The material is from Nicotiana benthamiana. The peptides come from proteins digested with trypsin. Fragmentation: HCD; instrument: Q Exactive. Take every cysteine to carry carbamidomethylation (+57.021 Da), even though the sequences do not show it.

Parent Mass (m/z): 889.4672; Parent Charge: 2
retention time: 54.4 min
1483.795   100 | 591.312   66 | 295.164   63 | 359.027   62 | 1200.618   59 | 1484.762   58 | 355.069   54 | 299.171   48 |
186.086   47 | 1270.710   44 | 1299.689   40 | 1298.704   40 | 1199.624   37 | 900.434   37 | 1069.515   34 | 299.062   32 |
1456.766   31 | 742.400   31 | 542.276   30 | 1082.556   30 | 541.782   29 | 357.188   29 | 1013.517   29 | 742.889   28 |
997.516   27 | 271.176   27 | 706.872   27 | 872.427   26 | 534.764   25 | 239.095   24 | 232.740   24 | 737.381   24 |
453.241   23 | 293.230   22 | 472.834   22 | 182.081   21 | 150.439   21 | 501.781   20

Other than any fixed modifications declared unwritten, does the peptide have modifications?
The answer is no.

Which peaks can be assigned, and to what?
182.081 y1, 295.164 y2, 357.188 b3, 737.381 b6, 900.434 b7, 1013.517 b8, 1199.624 b10, 1298.704 b11, 706.872 b13^2, 1483.795 b14, 742.400 b14^2, 1082.556 b9-H2O, 541.782 b9-H2O^2, 542.276 b9-NH3^2, 591.312 b10-H2O^2, 186.086 internal GGA, 299.171 internal GGAL

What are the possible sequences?
AERPPWYLSVVGGALY, 99%

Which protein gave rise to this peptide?
Acetyl-CoA carboxylase 1-like isoform X1 (LOC104245666, A0A1U7Y923, Nicotiana sylvestris), residues 604 to 619 (not unique: other genes encoding it, 6).

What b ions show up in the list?
b3, b6, b7, b8, b10, b11, b13 and b14.

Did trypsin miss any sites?
None.

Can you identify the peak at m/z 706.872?
Ion b13^2 is the peak at m/z 706.872: the first 13 residues (AERPPWYLSVVGG), charge 2+.